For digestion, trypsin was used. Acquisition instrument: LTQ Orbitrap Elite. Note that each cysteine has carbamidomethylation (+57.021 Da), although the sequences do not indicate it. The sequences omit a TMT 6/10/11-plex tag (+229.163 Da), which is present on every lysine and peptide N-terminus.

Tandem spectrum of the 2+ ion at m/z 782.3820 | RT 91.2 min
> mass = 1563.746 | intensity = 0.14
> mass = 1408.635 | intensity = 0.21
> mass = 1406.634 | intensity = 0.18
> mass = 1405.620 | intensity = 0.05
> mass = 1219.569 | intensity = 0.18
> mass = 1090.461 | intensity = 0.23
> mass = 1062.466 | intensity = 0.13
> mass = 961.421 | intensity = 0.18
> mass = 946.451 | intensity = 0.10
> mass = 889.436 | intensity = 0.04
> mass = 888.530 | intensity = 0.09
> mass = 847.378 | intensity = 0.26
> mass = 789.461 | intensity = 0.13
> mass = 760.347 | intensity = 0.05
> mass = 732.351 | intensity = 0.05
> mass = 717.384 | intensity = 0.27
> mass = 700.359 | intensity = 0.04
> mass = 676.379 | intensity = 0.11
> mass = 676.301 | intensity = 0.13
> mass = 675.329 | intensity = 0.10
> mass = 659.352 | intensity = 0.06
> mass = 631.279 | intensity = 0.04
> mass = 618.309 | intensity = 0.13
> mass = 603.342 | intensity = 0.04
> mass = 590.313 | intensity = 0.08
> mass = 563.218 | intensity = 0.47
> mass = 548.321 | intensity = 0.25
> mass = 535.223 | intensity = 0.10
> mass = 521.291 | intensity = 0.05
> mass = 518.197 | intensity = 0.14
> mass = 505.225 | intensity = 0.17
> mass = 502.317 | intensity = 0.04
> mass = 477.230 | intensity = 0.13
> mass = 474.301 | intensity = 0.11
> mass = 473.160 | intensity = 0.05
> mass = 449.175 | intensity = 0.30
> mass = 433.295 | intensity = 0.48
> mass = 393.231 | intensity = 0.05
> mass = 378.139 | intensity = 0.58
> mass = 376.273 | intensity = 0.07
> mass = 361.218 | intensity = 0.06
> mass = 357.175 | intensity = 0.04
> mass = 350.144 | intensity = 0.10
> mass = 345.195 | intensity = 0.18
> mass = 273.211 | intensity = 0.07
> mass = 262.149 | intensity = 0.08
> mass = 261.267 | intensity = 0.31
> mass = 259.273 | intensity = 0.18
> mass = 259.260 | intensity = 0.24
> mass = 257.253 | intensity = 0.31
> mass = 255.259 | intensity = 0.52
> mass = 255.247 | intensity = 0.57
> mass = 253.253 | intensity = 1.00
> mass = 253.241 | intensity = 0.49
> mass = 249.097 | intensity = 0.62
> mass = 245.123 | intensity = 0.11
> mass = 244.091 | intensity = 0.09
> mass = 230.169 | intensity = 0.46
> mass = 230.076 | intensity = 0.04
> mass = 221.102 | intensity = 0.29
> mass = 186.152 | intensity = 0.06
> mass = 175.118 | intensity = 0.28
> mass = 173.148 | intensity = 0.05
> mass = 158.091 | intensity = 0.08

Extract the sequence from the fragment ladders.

With m/z 782.3820 and charge 2+, the precursor has a neutral mass of 1562.749 Da.

Starting from water plus a proton (19.018), the y series reads from the C-terminus:
y1 175.118: +156.100 = R
y2 262.149: +87.031 = S
y3 361.218: +99.069 = V
y4 474.301: +113.083 = L/I
y5 603.342: +129.041 = E
y6 717.384: +114.042 = N
y8 889.436: +172.052 = a gap, perhaps D + G
y9 946.451: +57.015 = G
y11 1219.569: +273.118 = a gap, perhaps C(+57.02) + L/I, or S + W
The gap from the last y ion to the whole peptide (MH+) is 344.19, which corresponds to D with the terminal +229.16

Stepping through the b ions from the N-terminus, beginning from a proton (1.007):
b1 345.195: +344.188 = D with the terminal +229.16
b2 505.225: +160.030 = C(+57.02)
b3 618.309: +113.084 = L/I
b4 675.329: +57.020 = G
b5 732.351: +57.022 = G
b6 847.378: +115.027 = D
b7 961.421: +114.043 = N
b8 1090.461: +129.040 = E

Matched to DCLGGDNELVSR, 1562.756 Da calc. These steps cannot tell L from I.

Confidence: firm
What each peak is:
175.118: y1
262.149: y2
361.218: y3
474.301: y4
603.342: y5
717.384: y6
889.436: y8
946.451: y9
1219.569: y11
345.195: b1
505.225: b2
618.309: b3
675.329: b4
732.351: b5
847.378: b6
961.421: b7
1090.461: b8
158.091: y1-NH3
245.123: y2-NH3
700.359: y6-NH3
477.230: a2
590.313: a3
1062.466: a8
1563.746: parent
230.076: int. GGD
357.175: int. NEL
230.169: intact tag